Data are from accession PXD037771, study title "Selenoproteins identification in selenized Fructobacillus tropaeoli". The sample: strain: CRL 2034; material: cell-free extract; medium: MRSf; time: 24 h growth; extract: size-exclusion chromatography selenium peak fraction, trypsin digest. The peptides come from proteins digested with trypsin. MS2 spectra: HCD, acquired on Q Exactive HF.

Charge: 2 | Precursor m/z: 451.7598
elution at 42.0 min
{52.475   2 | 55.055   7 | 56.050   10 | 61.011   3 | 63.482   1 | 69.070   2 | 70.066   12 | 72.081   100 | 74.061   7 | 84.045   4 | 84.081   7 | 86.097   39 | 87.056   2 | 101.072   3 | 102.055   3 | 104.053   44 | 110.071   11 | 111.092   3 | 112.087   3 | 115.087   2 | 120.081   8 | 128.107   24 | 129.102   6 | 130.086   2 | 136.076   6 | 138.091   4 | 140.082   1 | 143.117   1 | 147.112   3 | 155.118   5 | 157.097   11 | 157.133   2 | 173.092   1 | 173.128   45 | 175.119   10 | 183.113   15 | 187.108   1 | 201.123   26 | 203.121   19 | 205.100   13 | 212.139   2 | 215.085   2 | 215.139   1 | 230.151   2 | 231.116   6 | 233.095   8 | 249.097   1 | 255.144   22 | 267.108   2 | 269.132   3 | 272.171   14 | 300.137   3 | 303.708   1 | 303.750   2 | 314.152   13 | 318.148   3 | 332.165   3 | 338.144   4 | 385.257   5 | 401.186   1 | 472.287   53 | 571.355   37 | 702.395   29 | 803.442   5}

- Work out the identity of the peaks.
  70.07 -> imm(P), 72.08 -> imm(V), 74.06 -> imm(T), 86.10 -> imm(L/I), 104.05 -> imm(M), 112.09 -> imm(R-NH3), 173.13 -> a2+, 175.12 -> y1+, 183.11 -> b2-H2O+, 187.11 -> internal VS, 201.12 -> b2+, 203.12 -> internal MV-CO, 205.10 -> internal TM-CO, 215.09 -> internal TM-H2O, 231.12 -> internal MV, 233.10 -> internal TM, 255.14 -> y2-NH3+, 272.17 -> y2+, 300.14 -> internal MVS-H2O, 314.15 -> b3-H2O+, 318.15 -> internal MVS, 332.17 -> b3+, 385.26 -> y3+, 472.29 -> y4+, 571.36 -> y5+, 702.40 -> y6+, 803.44 -> y7+

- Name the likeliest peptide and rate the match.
  VTMVSIPR (99%)

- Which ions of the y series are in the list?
  y1, y2, y3, y4, y5, y6 and y7.

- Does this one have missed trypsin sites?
  Missed cleavages: none.

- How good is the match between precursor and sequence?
  By calculation the m/z is 451.7600, which means an error of -0.5 ppm.

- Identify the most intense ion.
  Ion imm(V) is the peak at m/z 72.081: the immonium ion of valine.